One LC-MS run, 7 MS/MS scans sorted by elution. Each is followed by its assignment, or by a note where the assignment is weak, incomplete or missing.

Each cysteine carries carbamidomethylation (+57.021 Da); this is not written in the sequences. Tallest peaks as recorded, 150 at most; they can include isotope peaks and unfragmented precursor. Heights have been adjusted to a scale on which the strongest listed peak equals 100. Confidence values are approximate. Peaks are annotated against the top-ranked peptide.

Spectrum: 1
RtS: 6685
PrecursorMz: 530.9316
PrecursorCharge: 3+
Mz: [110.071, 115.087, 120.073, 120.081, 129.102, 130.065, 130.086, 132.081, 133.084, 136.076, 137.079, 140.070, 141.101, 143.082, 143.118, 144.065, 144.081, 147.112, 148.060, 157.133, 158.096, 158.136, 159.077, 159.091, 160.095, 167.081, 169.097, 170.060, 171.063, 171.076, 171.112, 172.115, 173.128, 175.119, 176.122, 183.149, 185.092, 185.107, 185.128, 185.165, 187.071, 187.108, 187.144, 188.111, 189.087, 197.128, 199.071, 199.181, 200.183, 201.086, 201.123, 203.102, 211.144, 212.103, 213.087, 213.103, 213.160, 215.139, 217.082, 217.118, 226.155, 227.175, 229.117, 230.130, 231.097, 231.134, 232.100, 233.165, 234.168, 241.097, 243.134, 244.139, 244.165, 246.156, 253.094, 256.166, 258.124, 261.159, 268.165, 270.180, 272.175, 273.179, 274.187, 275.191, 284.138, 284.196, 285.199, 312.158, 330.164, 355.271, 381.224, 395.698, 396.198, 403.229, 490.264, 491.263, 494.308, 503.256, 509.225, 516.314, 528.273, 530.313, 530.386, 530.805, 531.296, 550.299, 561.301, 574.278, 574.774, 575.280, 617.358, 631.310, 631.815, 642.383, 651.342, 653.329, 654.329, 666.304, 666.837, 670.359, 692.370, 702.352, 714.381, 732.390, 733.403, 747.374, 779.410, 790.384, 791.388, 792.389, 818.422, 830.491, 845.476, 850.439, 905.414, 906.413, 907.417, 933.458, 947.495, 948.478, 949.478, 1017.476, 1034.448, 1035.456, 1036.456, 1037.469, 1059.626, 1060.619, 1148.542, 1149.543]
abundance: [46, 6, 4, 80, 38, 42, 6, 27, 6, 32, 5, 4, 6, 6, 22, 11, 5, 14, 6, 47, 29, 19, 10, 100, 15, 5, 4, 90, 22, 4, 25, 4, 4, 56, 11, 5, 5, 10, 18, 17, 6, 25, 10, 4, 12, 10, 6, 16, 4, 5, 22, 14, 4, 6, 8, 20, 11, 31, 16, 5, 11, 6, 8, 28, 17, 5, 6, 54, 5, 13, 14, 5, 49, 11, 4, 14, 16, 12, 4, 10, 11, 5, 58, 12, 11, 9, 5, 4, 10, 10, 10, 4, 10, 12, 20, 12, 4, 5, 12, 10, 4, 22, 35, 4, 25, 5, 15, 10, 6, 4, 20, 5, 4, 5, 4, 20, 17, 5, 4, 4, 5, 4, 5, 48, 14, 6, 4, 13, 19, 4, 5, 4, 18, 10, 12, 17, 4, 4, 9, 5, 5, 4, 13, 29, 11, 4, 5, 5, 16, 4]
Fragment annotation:
| m/z | ion |
|---|---|
| 175.12 | y1+ +R |
| 274.19 | y2+ +V |
| 403.23 | y3+ +E |
| 490.26 | y4+ +S |
| 653.33 | y5+ +Y |
| 790.38 | y6+ +H |
| 395.70 | y6++ |
| 905.41 | y7+ +D |
| 1034.45 | y8+ +E |
| 574.28 | y9++ +I |
| 258.12 | b2+ +WA |
| 509.23 | y8-NH3++ |
| 230.13 | a2+ |
| 256.17 | internal AAI |
| 110.07 | imm H |
| 136.08 | imm Y |
| 159.09 | imm W |
| 137.08 | imm Y 13C |
| 160.10 | imm W 13C |
| 176.12 | y1+ 13C |
| 231.13 | a2+ 13C |
| 275.19 | y2+ 13C |
| 396.20 | y6++ 13C |
| 491.26 | y4+ 13C |
| 654.33 | y5+ 13C |
| 791.39 | y6+ 13C |
| 792.39 | y6+ 13C2 |
| 906.41 | y7+ 13C |
| 907.42 | y7+ 13C2 |
| 1035.46 | y8+ 13C |
| 1036.46 | y8+ 13C2 |
Proposed peptides: {"WAAIIEDHYSEVR at M+2": "99%"}
Backbone bonds with an ion: 10 of 12
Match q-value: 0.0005
Stretches of unproven order: W1-A2, A3-I4

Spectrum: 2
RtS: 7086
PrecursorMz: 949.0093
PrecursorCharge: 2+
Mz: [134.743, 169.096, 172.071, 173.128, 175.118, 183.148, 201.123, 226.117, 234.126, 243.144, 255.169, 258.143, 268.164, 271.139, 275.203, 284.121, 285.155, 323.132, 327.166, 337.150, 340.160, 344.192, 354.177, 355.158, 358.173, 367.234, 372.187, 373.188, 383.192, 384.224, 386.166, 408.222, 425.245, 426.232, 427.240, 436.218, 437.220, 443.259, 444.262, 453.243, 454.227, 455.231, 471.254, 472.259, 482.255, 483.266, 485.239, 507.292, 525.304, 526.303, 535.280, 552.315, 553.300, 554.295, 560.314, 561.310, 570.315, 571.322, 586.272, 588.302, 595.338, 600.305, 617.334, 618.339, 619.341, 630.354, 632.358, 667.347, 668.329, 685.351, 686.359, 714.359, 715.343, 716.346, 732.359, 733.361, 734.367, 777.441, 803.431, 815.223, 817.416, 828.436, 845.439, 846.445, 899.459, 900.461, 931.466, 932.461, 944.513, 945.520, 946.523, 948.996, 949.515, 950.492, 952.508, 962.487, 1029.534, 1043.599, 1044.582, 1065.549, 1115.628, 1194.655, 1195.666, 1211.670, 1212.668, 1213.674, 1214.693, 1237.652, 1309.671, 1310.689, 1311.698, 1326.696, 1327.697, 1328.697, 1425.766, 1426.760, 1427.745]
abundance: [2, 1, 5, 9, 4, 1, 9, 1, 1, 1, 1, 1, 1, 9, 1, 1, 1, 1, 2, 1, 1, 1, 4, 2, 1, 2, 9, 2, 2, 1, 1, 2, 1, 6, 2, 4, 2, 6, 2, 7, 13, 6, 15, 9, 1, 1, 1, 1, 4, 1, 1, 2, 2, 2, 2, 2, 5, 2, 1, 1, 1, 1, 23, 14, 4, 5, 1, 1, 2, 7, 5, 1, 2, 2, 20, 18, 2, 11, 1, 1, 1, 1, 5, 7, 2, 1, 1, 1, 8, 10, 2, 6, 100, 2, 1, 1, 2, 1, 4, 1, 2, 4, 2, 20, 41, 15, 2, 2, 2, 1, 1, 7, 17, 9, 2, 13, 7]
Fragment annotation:
| m/z | ion |
|---|---|
| 201.12 | b2+ +SL |
| 258.14 | b3+ +G |
| 372.19 | b4+ +N |
| 471.25 | b5+ +V |
| 685.35 | b7+ +VD |
| 952.51 | b10+ +PAV |
| 354.18 | b4-H2O+ |
| 355.16 | b4-NH3+ |
| 453.24 | b5-H2O+ |
| 454.23 | b5-NH3+ |
| 552.32 | b6-H2O+ |
| 553.30 | b6-NH3+ |
| 173.13 | a2+ |
| 344.19 | a4+ |
| 443.26 | a5+ |
| 268.16 | internal PAV |
| 271.14 | internal GNV |
| 284.12 | internal DPA |
| 285.16 | internal LGN |
| 367.23 | internal PAVV |
| 383.19 | internal VDPA |
| 384.22 | internal LGNV |
| 373.19 | b4+ 13C |
| 444.26 | a5+ 13C |
| 455.23 | b5-NH3+ 13C |
| 472.26 | b5+ 13C |
| 686.36 | b7+ 13C |
Proposed peptides: {"SLGNVVDPAVVINGGNNQK at M+2": "70%"}

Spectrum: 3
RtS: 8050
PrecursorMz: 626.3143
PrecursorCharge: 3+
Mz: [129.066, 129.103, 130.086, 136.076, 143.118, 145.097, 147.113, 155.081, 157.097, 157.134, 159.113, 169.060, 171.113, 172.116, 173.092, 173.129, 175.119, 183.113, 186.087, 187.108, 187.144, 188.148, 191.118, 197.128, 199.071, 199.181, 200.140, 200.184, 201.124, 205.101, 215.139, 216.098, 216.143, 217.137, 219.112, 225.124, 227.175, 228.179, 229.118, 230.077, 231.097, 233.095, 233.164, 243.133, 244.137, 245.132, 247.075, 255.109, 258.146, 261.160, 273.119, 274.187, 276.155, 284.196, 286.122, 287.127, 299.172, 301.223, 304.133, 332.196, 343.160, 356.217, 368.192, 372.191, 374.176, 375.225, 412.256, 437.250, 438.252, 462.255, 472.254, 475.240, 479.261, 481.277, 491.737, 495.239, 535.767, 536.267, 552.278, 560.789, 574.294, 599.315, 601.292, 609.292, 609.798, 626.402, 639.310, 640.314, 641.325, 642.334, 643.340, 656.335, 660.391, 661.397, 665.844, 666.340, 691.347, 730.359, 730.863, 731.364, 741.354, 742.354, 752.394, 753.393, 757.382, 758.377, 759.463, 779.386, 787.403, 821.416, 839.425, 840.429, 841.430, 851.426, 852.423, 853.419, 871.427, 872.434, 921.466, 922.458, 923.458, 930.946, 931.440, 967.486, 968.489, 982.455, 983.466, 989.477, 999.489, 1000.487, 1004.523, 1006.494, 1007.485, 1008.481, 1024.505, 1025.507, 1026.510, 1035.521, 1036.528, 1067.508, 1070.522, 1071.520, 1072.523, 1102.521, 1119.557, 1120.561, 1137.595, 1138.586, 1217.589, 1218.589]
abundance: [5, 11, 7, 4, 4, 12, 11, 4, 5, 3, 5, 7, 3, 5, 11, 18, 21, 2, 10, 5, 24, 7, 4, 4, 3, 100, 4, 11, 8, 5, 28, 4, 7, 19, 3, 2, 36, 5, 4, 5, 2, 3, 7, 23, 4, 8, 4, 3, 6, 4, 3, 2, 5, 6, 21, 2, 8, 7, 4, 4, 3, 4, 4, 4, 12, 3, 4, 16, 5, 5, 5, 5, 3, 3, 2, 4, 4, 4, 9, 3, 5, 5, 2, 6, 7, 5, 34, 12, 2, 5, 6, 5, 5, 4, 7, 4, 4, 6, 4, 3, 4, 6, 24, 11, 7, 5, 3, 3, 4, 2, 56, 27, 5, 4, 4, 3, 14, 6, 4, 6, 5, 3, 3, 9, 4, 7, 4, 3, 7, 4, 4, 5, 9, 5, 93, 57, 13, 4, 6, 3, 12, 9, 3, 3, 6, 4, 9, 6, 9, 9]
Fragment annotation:
| m/z | ion |
|---|---|
| 147.11 | y1+ +K |
| 276.16 | y2+ +E |
| 375.23 | y3+ +V |
| 462.26 | y4+ +S |
| 599.32 | y5+ +H |
| 656.34 | y6+ +G |
| 757.38 | y7+ +T |
| 871.43 | y8+ +N |
| 999.49 | y9+ +Q |
| 1070.52 | y10+ +A |
| 535.77 | y10++ |
| 1217.59 | y11+ +F |
| 665.84 | y12++ +I |
| 730.36 | y13++ +E |
| 852.42 | y15++ +ML |
| 173.09 | b2+ +AT |
| 304.13 | b3+ +M |
| 1119.56 | b10+ |
| 129.10 | y1-H2O+ |
| 130.09 | y1-NH3+ |
| 258.15 | y2-H2O+ |
| 639.31 | y6-NH3+ |
| 982.46 | y9-NH3+ |
| 491.74 | y9-NH3++ |
| 155.08 | b2-H2O+ |
| 286.12 | b3-H2O+ |
| 1102.52 | b10-NH3+ |
| 742.35 | b14-H2O++ |
| 145.10 | a2+ |
| 255.11 | internal NTG-H2O |
| 273.12 | internal NTG |
| 332.20 | internal IFA |
| 356.22 | internal LEI |
| 374.18 | internal MLE |
| 287.13 | b3-H2O+ 13C |
| 536.27 | y10++ 13C |
| 640.31 | y6-NH3+ 13C |
| 666.34 | y12++ 13C |
| 730.86 | y13++ 13C |
| 731.36 | y13++ 13C2 |
| 872.43 | y8+ 13C |
| 983.47 | y9-NH3+ 13C |
| 1000.49 | y9+ 13C |
| 1071.52 | y10+ 13C |
| 1072.52 | y10+ 13C2 |
| 1120.56 | b10+ 13C |
| 1218.59 | y11+ 13C |
Proposed peptides: {"ATMLEIFAQNTGHSVEK at M+1": "99%"}
Backbone bonds with an ion: 15 of 16
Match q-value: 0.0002
Stretches of unproven order: A1-T2

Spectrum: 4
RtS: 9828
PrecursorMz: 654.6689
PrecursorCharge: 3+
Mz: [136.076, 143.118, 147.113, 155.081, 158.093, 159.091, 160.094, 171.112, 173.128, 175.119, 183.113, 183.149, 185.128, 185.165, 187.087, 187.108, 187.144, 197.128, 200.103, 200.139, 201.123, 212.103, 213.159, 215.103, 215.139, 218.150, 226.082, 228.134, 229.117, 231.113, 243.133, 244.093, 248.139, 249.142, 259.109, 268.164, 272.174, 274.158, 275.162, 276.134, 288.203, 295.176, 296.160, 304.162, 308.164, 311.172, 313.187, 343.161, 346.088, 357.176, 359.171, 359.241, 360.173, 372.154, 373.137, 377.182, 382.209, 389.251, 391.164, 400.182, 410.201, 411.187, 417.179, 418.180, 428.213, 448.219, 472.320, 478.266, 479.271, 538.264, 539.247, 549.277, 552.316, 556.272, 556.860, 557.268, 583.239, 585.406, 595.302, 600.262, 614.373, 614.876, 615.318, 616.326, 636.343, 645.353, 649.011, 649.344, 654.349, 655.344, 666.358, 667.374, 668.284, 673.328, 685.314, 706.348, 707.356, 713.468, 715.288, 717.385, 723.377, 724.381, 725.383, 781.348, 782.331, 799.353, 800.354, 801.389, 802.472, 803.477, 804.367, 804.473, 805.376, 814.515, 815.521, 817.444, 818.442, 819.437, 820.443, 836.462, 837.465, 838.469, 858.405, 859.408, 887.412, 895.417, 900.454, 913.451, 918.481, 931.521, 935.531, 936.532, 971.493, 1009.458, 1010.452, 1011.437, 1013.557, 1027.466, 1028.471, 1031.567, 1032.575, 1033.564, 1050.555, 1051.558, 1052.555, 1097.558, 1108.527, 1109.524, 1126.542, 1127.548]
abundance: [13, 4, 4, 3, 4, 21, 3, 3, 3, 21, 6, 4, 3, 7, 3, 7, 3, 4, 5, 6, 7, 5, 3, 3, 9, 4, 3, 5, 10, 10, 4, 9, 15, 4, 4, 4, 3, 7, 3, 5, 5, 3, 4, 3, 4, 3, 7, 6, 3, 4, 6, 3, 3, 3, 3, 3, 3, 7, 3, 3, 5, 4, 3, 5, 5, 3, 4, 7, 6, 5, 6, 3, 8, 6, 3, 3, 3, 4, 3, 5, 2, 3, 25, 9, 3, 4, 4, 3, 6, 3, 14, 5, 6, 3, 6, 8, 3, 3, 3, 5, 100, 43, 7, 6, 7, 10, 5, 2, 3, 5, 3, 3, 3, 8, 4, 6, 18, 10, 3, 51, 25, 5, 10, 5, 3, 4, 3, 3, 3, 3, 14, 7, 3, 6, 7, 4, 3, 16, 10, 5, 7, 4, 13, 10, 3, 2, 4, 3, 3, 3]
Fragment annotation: none made
Proposed peptides: no peptide assigned

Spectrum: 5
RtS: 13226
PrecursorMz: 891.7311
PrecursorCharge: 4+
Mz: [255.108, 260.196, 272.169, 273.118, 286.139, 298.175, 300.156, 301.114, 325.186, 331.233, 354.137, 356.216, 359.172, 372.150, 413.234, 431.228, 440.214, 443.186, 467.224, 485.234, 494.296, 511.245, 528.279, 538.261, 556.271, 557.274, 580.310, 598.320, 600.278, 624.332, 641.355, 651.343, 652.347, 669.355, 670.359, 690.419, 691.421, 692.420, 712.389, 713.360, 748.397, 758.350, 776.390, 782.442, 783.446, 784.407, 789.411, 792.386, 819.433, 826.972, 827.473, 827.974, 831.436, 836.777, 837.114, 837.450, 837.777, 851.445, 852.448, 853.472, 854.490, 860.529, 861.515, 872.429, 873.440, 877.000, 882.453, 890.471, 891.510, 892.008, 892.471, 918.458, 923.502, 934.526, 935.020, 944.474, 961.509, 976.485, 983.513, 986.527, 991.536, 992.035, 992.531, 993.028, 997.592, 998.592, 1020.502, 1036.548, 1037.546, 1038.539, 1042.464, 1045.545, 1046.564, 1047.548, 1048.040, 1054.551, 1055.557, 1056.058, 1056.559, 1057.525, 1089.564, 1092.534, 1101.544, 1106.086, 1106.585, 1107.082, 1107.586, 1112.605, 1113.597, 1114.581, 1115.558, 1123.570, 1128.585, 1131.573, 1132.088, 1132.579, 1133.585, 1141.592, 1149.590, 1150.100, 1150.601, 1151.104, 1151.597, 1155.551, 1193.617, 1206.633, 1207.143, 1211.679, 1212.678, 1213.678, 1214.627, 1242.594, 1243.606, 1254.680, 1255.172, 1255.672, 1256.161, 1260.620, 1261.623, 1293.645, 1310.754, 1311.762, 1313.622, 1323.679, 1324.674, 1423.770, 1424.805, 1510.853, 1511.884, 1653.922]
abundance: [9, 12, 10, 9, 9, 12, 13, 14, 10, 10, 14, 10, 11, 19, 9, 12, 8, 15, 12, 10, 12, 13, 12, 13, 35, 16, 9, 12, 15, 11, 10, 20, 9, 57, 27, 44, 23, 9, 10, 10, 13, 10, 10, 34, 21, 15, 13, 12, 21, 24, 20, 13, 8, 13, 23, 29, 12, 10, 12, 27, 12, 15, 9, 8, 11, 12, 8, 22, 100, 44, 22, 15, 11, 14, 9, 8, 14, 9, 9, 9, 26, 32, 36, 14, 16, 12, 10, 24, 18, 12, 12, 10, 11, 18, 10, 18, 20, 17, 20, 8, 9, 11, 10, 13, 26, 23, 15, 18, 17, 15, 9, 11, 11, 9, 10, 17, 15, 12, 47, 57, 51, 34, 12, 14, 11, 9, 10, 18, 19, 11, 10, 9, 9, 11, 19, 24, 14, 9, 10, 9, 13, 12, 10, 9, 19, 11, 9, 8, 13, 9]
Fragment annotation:
| m/z | ion |
|---|---|
| 260.20 | y2+ +IK |
| 331.23 | y3+ +A |
| 494.30 | y4+ +Y |
| 690.42 | y6+ +PV |
| 860.53 | y8+ +GI |
| 997.59 | y9+ +H |
| 1112.61 | y10+ +D |
| 1211.68 | y11+ +V |
| 1310.75 | y12+ +V |
| 1510.85 | y14+ +SL |
| 826.97 | y16++ +AA |
| 991.54 | y19++ +DDV |
| 1055.56 | y20++ +Q |
| 1106.09 | y21++ +T |
| 1149.59 | y22++ +S |
| 1254.68 | y24++ +PL |
| 836.78 | y24+++ |
| 372.15 | b5+ |
| 443.19 | b6+ +A |
| 556.27 | b7+ +L |
| 669.36 | b8+ +L |
| 782.44 | b9+ +I |
| 853.47 | b10+ +A |
| 1054.55 | b12+ +SN |
| 1046.56 | y20-H2O++ |
| 354.14 | b5-H2O+ |
| 538.26 | b7-H2O+ |
| 651.34 | b8-H2O+ |
| 1036.55 | b12-H2O+ |
| 528.28 | a7+ |
| 255.11 | internal ASN-H2O |
| 273.12 | internal ASN |
| 286.14 | internal DVA |
| 298.18 | internal PLS |
| 300.16 | internal DAL |
| 301.11 | internal GGAD |
| 325.19 | internal NPL |
| 431.23 | internal PVYA |
| 557.27 | b7+ 13C |
| 652.35 | b8-H2O+ 13C |
| 670.36 | b8+ 13C |
| 691.42 | y6+ 13C |
| 692.42 | y6+ 13C2 |
| 783.45 | b9+ 13C |
| 827.47 | y16++ 13C |
| 827.97 | y16++ 13C2 |
| 837.11 | y24+++ 13C |
| 837.45 | y24+++ 13C2 |
| 992.04 | y19++ 13C |
| 992.53 | y19++ 13C2 |
| 993.03 | y19++ 13C3 |
| 998.59 | y9+ 13C |
| 1037.55 | b12-H2O+ 13C |
| 1056.06 | y20++ 13C |
| 1056.56 | y20++ 13C2 |
| 1106.59 | y21++ 13C |
| 1107.08 | y21++ 13C2 |
| 1107.59 | y21++ 13C3 |
| 1150.10 | y22++ 13C |
| 1150.60 | y22++ 13C2 |
| 1151.10 | y22++ 13C3 |
| 1212.68 | y11+ 13C |
| 1213.68 | y11+ 13C2 |
| 1255.17 | y24++ 13C |
| 1255.67 | y24++ 13C2 |
| 1311.76 | y12+ 13C |
Proposed peptides: {"AGGADALLIASNPLSTQDDVAASLVVDHGIPVYAIK at M+2": "98%"}
Backbone bonds with an ion: 22 of 35
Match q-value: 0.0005
Stretches of unproven order: A1-D5, S11-N12, P13-L14, D18-V20, S23-L24, G29-I30, P31-V32, I35-K36

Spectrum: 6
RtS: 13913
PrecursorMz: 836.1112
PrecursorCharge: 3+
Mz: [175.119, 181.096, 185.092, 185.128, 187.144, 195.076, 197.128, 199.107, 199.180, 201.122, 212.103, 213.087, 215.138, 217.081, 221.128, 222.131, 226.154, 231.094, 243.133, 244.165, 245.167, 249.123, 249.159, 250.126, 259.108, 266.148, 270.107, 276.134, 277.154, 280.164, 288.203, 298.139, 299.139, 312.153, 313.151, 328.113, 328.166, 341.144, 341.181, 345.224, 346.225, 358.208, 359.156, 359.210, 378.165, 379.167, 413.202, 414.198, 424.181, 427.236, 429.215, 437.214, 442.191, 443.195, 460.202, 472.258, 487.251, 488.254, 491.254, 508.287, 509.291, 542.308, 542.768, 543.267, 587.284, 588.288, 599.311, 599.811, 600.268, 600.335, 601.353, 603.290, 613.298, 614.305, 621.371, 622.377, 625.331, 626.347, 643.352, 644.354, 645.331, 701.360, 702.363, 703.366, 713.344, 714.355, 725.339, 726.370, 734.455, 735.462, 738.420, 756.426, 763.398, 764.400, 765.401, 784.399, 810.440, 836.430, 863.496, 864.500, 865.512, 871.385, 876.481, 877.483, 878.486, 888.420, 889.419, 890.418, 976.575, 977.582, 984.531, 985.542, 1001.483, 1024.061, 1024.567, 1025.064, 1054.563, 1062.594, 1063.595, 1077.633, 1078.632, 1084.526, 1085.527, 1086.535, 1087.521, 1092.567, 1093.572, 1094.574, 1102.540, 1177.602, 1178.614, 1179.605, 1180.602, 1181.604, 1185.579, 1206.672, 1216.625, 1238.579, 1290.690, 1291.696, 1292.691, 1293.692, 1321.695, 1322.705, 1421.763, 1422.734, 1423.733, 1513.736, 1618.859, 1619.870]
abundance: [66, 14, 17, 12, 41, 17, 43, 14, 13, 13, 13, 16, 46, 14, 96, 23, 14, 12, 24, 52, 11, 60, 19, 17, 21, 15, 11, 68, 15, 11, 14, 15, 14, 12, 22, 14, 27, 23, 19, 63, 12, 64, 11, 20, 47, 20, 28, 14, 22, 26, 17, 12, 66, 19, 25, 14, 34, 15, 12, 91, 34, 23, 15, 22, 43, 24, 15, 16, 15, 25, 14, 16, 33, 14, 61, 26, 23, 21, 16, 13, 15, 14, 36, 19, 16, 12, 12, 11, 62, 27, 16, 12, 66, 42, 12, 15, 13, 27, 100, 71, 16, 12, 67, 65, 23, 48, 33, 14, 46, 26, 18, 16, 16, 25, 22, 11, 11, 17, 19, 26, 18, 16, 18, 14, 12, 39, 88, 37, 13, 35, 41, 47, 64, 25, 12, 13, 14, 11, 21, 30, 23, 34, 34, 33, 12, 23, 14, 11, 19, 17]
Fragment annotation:
| m/z | ion |
|---|---|
| 244.17 | y2+ +PK |
| 358.21 | y3+ +N |
| 487.25 | y4+ +E |
| 600.34 | y5+ +L |
| 763.40 | y6+ +Y |
| 876.48 | y7+ +I |
| 1177.60 | y10+ +DSV |
| 1290.69 | y11+ +L |
| 231.09 | b2+ +ET |
| 359.16 | b4+ +GA |
| 460.20 | b5+ +T |
| 725.34 | b8+ +PPA |
| 1001.48 | b10+ +YI |
| 1102.54 | b11+ +T |
| 226.15 | y2-H2O+ |
| 341.18 | y3-NH3+ |
| 213.09 | b2-H2O+ |
| 270.11 | b3-H2O+ |
| 341.14 | b4-H2O+ |
| 442.19 | b5-H2O+ |
| 1084.53 | b11-H2O+ |
| 266.15 | internal PPA |
| 429.22 | internal PPAY |
| 245.17 | y2+ 13C |
| 359.21 | y3+ 13C |
| 443.20 | b5-H2O+ 13C |
| 488.25 | y4+ 13C |
| 764.40 | y6+ 13C |
| 765.40 | y6+ 13C2 |
| 877.48 | y7+ 13C |
| 878.49 | y7+ 13C2 |
| 1085.53 | b11-H2O+ 13C |
| 1086.54 | b11-H2O+ 13C2 |
| 1178.61 | y10+ 13C |
| 1291.70 | y11+ 13C |
| 1292.69 | y11+ 13C2 |
| 1293.69 | y11+ 13C3 |
Proposed peptides: {"ETGATPPAYITILDSVIYLENPK at M+1": "99%"}
Backbone bonds with an ion: 14 of 22
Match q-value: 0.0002
Stretches of unproven order: E1-T2, G3-A4, P6-A8, Y9-I10, D14-V16, P22-K23

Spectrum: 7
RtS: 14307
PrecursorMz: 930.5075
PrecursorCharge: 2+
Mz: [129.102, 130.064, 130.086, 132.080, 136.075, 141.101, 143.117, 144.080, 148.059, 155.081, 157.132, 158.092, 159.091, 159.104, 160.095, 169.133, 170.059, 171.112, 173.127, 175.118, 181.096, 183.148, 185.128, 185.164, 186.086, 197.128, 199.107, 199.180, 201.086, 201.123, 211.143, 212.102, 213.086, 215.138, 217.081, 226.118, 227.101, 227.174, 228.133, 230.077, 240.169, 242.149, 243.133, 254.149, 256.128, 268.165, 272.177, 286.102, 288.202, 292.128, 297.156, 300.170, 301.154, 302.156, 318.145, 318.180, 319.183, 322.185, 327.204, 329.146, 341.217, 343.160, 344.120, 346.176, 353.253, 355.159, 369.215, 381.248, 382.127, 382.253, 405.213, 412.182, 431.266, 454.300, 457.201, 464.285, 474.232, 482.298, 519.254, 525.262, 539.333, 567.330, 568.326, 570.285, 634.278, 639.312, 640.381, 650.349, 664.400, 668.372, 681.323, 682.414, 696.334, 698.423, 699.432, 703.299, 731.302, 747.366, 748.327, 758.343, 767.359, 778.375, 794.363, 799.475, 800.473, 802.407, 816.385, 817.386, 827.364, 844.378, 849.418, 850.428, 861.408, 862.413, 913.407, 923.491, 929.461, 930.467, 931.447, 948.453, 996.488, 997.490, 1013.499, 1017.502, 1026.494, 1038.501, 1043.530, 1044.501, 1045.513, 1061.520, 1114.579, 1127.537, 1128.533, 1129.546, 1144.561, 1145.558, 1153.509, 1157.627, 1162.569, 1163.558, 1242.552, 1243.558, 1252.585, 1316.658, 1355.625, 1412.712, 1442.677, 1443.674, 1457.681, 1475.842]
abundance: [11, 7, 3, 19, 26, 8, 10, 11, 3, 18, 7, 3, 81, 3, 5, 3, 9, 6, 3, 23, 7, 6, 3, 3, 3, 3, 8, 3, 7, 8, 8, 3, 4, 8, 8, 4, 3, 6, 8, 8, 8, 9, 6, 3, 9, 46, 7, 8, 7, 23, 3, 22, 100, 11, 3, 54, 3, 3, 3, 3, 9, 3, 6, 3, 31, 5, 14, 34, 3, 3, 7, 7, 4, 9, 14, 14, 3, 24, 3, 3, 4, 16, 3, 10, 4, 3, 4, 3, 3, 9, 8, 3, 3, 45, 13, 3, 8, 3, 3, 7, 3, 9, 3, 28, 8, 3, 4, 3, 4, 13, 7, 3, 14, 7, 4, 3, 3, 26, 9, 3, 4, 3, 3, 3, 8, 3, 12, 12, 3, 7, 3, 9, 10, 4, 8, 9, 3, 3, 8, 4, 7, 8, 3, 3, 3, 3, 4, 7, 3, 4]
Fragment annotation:
| m/z | ion |
|---|---|
| 318.18 | y2+ +WL |
| 431.27 | y3+ +I |
| 698.42 | y6+ +PGL |
| 799.48 | y7+ +T |
| 292.13 | b2+ +YQ |
| 405.21 | b3+ +L |
| 519.25 | b4+ +N |
| 634.28 | b5+ +D |
| 748.33 | b6+ +N |
| 861.41 | b7+ +I |
| 948.45 | b8+ +S |
| 1061.52 | b9+ +I |
| 1162.57 | b10+ +T |
| 1316.66 | b12+ +PG |
| 300.17 | y2-H2O+ |
| 731.30 | b6-NH3+ |
| 844.38 | b7-NH3+ |
| 1044.50 | b9-NH3+ |
| 1144.56 | b10-H2O+ |
| 1145.56 | b10-NH3+ |
| 1412.71 | b13-NH3+ |
| 256.13 | internal TPG |
| 268.17 | internal PGL |
| 343.16 | internal LND |
| 344.12 | internal NDN |
| 369.22 | internal ITPG |
| 381.25 | internal PGLI |
| 457.20 | internal LNDN |
| 567.33 | internal PGLIW |
| 136.08 | imm Y |
| 159.09 | imm W |
| 160.10 | imm W 13C |
| 319.18 | y2+ 13C |
| 382.25 | internal PGLI 13C |
| 699.43 | y6+ 13C |
| 800.47 | y7+ 13C |
| 862.41 | b7+ 13C |
| 1045.51 | b9-NH3+ 13C |
Proposed peptides: {"YQLNDNISITPGLIWL": "90%"}
Backbone bonds with an ion: 12 of 15
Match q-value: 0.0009
Stretches of unproven order: Y1-Q2, P11-G12, W15-L16

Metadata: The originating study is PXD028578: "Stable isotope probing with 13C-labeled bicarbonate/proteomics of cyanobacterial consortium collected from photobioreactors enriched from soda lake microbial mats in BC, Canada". Cell pellets lysed in SDT buffer with bead beating and heating; FASP tryptic digestion; nanoLC on 50 cm PepMap C18 column, 260 min gradient, Q Exactive Plus Orbitrap; 13C/12C of peptides by Calis-p. Recorded for this sample: organism: cyanobacterial consortium (Candidatus Phormidium alkaliphilum with heterotrophic bacteria); material: cell pellet; treatment: 13C-bicarbonate (2% 13C); setting: stirred photobioreactor, 16:8 h light:dark. The proteins had been digested by trypsin. The data were collected using HCD fragmentation.